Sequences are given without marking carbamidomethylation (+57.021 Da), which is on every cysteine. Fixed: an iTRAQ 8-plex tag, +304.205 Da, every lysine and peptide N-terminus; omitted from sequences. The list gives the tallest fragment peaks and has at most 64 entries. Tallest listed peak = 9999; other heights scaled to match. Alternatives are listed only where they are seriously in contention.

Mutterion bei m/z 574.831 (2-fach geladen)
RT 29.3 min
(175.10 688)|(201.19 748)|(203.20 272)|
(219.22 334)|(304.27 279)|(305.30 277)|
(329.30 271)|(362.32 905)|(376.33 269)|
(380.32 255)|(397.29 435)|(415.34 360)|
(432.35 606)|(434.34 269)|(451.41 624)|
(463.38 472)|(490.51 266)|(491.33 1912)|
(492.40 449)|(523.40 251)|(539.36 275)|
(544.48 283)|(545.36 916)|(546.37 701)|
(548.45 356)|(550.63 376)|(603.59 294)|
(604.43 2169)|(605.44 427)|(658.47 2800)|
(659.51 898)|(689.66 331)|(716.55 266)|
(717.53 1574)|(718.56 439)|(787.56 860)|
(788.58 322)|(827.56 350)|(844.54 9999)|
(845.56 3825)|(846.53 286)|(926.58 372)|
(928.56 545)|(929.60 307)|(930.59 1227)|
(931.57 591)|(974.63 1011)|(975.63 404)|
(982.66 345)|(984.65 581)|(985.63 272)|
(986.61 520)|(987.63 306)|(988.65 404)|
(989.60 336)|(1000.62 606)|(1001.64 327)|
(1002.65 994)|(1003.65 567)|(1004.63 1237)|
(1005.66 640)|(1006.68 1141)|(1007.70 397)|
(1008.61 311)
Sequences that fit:
#1 GELLQER: 50%
#2 GELIQER: 50%
These differ only by I and L, which have the same mass.
Observed mass: 1147.647 Da
Annotation for the first candidate:
y1: 175.10
y2: 304.27
y3: 432.35
y4: 545.36
y5: 658.47
y6: 787.56
b1: 362.32
b2: 491.33
b3: 604.43
b4: 717.53
b6: 974.63
y3-NH3: 415.34
b5-H2O: 827.56
a2: 463.38
b2 13C: 492.40
b3 13C: 605.44
y5 13C: 659.51
b4 13C: 718.56
y6 13C: 788.58
b6 13C: 975.63

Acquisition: The biological source of the sample is Rattus rattus. Sample details: material: INS-1E insulinoma cells; strain: INS-1E. Proteins were digested with trypsin. Mass spectrometer LTQ Orbitrap Velos, fragmentation CID. Expect fragment mass errors of up to 0.5 m/z.